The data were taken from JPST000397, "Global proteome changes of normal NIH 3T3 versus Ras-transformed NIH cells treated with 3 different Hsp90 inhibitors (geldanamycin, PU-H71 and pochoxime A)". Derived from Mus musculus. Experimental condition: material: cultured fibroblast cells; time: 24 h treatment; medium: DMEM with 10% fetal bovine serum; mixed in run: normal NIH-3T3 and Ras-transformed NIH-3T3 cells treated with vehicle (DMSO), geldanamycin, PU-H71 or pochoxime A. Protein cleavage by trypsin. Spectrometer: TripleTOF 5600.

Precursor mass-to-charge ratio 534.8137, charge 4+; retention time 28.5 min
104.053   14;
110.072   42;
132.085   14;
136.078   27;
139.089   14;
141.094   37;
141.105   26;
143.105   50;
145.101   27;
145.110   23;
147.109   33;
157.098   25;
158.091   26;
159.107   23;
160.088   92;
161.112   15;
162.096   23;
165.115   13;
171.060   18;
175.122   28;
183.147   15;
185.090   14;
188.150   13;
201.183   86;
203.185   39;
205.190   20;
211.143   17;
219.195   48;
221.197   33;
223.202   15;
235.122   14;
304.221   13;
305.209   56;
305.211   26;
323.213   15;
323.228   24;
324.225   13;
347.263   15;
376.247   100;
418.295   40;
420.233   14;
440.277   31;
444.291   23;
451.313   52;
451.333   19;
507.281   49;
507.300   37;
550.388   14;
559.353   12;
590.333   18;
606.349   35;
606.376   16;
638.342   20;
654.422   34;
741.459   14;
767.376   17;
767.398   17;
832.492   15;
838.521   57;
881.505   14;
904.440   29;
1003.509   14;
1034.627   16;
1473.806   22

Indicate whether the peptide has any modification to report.
Yes, it has an iTRAQ 8-plex tag on the N-terminus and an iTRAQ 8-plex tag on K6.

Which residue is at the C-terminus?
Arginine (R)

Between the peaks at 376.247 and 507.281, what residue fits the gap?
Peak-to-peak difference 131.034; matches methionine (M), residue mass 131.040.

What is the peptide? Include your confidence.
[iTRAQ8plex]-AMVMEK[iTRAQ8plex]PSPLLVGR
Probability: 99%
Also possible: none

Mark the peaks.
104.053 immonium M, 158.091 y1-NH3, 175.122 y1, 305.211 cleaved tag, 324.225 PLL internal, 376.247 b1, 444.291 y4, 507.281 b2, 606.349 b3, 654.422 y6, 741.459 y7, 838.521 y8

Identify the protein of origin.
Ras GTPase-activating protein-binding protein 1 (G3bp1, Q571F9), residues 40 to 53.

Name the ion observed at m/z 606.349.
It is b3 at m/z 606.349: the first 3 residues (AMV), charge 1+.